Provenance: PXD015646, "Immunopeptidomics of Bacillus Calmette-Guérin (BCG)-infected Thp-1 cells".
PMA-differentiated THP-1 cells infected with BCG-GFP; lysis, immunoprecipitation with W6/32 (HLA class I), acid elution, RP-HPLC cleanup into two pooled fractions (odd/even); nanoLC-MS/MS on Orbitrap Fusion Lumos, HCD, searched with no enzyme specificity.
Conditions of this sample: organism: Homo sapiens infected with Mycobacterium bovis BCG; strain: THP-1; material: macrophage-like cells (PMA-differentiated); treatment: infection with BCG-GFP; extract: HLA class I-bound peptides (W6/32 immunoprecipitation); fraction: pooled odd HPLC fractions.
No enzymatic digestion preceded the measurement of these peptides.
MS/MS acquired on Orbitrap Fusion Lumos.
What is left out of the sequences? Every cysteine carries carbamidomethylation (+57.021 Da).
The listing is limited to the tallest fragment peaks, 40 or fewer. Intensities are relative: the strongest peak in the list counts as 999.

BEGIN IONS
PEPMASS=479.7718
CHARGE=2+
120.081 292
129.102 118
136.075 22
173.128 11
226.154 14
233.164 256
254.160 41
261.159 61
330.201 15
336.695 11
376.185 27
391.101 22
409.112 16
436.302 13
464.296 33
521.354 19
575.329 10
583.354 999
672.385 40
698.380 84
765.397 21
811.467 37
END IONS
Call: FLDPRPLT
Match probability: 98%
Mods: none
Molecular formula: C45H71N11O12
Monoisotopic mass: 957.5284 Da
Intensity explained: 85%
From protein: Cytochrome P450 1B1 (CYP1B1, Q16678)
Location: 190-197
Neutral mass: 957.529 Da
Fragment ions: 120.081 (imm(F)), 233.164 (a2), 254.160 (internal PR), 261.159 (b2), 330.201 (y3), 376.185 (b3), 464.296 (internal PRPL), 583.354 (y5), 698.380 (y6), 811.467 (y7)